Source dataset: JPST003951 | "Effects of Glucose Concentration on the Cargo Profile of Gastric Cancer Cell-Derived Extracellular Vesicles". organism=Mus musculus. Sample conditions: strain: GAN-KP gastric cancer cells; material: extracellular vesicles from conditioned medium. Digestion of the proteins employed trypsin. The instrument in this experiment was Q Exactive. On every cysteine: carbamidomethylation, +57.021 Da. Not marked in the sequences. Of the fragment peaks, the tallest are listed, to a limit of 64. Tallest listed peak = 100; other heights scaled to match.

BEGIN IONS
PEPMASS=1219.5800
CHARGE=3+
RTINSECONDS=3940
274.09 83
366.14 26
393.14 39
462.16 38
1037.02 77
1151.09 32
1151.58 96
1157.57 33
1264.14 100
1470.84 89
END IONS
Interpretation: NDYSYWLSTPEPMPMNMEPLKGQSIQPFISR
Chance of being right: 60%
Interpreted peaks:
393.14	b3
462.16	b4-18
1037.02	y18(2+)
1151.09	y20(2+)
1264.14	y22(2+)
1470.84	y13